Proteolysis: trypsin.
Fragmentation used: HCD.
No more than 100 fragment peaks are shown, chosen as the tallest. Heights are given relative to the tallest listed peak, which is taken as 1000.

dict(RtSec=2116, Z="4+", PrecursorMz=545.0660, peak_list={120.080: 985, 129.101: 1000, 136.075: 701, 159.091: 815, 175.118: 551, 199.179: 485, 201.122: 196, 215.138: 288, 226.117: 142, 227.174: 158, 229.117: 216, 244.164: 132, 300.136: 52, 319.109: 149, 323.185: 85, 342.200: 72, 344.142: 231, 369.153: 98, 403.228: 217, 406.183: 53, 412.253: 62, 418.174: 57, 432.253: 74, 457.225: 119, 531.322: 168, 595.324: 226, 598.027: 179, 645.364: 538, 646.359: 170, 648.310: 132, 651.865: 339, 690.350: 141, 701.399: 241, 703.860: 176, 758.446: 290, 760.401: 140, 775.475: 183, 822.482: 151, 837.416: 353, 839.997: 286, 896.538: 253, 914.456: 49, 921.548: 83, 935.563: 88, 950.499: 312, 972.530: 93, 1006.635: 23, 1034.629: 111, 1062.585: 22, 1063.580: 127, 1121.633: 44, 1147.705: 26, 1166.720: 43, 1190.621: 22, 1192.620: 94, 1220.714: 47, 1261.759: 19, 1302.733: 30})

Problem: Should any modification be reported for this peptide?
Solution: Modifications to report: none.

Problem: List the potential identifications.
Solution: QAWLENIRPVLVINKIDR (0.99)

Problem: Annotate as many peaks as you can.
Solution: 159.091 imm(W), 175.118 y1, 201.122 internal ID-CO, 229.117 internal ID, 323.185 y5 2+, 369.153 b3-NH3, 403.228 y3, 531.322 y4, 595.324 b10-H2O 2+, 598.027 y15 3+, 645.364 y5, 651.865 b11-H2O 2+, 701.399 b12-H2O 2+, 758.446 y6, 775.475 y13 2+, 837.416 b7-H2O, 839.997 y14 2+, 896.538 y15 2+, 1166.720 y10, 1190.621 b10-NH3, 1302.733 b11-H2O